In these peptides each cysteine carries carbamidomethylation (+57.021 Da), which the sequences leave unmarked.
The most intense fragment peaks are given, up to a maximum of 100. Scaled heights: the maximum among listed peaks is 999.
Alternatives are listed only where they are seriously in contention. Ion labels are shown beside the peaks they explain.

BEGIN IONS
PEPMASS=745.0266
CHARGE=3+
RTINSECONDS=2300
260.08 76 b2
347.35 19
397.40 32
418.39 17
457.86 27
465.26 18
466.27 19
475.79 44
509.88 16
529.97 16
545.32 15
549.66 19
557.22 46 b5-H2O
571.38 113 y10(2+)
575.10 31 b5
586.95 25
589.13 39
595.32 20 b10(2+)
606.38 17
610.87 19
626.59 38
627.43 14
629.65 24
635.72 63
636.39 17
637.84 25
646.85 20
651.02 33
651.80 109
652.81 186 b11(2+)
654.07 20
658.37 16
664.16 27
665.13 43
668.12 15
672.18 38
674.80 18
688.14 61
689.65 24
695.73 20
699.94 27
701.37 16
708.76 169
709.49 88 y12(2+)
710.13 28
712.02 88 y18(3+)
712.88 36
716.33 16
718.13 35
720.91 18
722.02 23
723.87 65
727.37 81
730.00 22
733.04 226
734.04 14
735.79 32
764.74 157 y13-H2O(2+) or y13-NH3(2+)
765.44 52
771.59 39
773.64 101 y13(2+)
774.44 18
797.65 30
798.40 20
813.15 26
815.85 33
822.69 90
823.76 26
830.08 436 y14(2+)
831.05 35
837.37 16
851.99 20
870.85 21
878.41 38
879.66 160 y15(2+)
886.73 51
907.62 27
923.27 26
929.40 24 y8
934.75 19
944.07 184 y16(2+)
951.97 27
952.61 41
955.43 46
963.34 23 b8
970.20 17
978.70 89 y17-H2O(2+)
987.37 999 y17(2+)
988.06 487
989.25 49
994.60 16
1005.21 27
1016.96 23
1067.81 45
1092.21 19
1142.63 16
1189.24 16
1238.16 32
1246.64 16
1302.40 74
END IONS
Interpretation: VCSEVLQM(ox)EPDNVNALKDR
Confidence: 0.99
Elemental formula: C91H153N27O34S2
Calculated mass: 2232.0515 Da
Intensity explained: 46%
Backbone bonds with an ion: 11 of 18
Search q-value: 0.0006
Protein: DnaJ homolog subfamily C member 3 (DNAJC3, Q13217)
Location: 328-346
Species: Homo sapiens

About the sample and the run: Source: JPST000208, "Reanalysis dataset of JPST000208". Biological source: Homo sapiens. Cleavage enzyme: trypsin. MS used: LTQ Orbitrap Velos. MS2 resolution: low (0.5 m/z tolerance).